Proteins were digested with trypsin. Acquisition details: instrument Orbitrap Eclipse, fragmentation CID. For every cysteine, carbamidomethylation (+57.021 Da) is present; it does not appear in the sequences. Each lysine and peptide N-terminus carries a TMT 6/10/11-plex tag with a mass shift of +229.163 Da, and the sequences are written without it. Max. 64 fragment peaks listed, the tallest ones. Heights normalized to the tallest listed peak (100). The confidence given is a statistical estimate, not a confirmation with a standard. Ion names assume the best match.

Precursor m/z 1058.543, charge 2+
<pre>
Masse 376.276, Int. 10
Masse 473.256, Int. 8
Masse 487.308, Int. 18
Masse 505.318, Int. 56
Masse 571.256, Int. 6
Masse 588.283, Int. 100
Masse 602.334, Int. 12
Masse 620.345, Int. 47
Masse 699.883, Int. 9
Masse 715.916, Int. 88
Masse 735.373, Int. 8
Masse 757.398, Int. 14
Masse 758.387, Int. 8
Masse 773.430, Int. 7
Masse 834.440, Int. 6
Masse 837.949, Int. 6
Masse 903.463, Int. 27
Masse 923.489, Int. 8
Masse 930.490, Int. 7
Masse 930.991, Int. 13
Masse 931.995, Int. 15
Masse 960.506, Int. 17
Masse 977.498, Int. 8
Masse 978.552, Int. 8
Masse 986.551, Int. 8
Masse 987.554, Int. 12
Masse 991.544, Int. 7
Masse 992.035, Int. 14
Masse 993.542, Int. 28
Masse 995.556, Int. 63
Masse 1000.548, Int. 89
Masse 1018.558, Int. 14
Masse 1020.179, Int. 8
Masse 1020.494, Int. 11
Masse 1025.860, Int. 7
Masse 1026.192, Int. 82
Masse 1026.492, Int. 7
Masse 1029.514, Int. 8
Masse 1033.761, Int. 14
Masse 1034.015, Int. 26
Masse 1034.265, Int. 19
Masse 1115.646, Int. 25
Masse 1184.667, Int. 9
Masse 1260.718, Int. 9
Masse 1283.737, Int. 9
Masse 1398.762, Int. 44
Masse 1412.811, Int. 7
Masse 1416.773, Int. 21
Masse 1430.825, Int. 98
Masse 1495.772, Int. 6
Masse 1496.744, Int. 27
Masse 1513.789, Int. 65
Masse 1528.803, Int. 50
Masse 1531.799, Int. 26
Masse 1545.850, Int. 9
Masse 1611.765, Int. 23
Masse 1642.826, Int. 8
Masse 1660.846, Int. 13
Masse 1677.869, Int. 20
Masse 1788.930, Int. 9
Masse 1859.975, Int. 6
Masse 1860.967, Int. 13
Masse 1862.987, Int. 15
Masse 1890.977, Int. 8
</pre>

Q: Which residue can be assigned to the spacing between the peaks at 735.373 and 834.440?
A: For a gap of 99.067, the match is valine (V), with residue mass 99.068.

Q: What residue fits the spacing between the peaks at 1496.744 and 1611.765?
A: That is a gap of 115.021, so it matches aspartate (D) (residue mass 115.027).

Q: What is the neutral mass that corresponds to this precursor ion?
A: 2115.071 Da, which is the difference m/z − 1.00728 multiplied by 2.

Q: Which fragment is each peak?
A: 588.283 [b3]; 1430.825 [y9-98]; 715.916 [y9-98^2]; 1513.789 [b10-98]; 505.318 [y2]; 1528.803 [y9]; 620.345 [y3]; 1398.762 [b9-98]; 1496.744 [b9]; 903.463 [y6-98]; 1115.646 [b6]; 1611.765 [b10]; 487.308 [y2-18]; 757.398 [b10-98^2]; 602.334 [y3-18]; 376.276 [y1]; 1283.737 [b8-98]; 1545.850 [y10-98]; 1260.718 [y7-98]; 1184.667 [b7-98]; 699.883 [b9-98^2]; 1642.826 [b11-98]; 758.387 [b5]; 473.256 [b2]; 735.373 [y4]; 773.430 [y10-98^2]; 837.949 [y11-98^2]; 834.440 [y5]; 571.256 [b3-17]

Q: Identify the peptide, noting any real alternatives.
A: NEDGIKS(+79.97)VDDEK, probability 99%